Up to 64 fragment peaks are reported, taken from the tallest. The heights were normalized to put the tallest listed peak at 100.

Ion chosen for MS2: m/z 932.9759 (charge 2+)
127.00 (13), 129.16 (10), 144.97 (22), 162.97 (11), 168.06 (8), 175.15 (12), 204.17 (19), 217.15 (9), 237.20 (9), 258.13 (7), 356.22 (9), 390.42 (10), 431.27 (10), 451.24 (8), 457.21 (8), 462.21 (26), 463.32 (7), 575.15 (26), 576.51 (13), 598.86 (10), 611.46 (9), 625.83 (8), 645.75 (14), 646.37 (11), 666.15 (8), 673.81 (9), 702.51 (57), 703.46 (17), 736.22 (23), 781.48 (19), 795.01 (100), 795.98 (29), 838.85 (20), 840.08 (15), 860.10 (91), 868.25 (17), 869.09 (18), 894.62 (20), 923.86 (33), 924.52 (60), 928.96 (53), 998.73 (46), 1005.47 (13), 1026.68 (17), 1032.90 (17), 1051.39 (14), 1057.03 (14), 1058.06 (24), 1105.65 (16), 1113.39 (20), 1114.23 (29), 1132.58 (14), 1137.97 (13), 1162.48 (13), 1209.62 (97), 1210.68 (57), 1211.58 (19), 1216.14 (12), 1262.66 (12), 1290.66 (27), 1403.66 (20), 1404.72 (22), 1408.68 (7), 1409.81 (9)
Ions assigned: 129.16: y1-18 | 258.13: y2-18 | 356.22: b3 | 457.21: b4 | 462.21: y3 | 463.32: y3 13C | 575.15: y4 | 666.15: b6-17 | 702.51: b11^2 | 860.10: b13^2 | 923.86: precursor-18^2 | 1026.68: y7 | 1162.48: b9 | 1290.66: b10 | 1403.66: b11 | 1404.72: b11 13C | 1408.68: y10
Rank 1: LNQTPERWHQLWEK, 99%
Mods: none
Molecular formula: C85H125N25O23
Error: -0.4 ppm
Share of listed intensity explained: 28%
Bond coverage: 7 of 13
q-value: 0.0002
Source protein: Myotubularin-related protein 13 (Sbf2, E9PXF8)
Location: 1676-1689
Observed mass: 1863.937 Da
Residues the ladder does not order: L1-Q3, P5-R7, W8-H9, W12-E13

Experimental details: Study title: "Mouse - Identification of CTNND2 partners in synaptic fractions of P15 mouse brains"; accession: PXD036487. The sample originates from Mus musculus. The study seeks binding partners of the synaptic protein CTNND2 (delta-catenin) in developing synapses. Synaptic membrane fractions from postnatal day 15 mouse brains were immunoprecipitated with an anti-CTNND2 antibody or control rabbit IgG, and the bound proteins were identified by LC-MS/MS. The digesting enzyme was trypsin. Mass spectrometer: Orbitrap Fusion. Fragmentation method: HCD. MS2 resolution: low (0.5 m/z tolerance).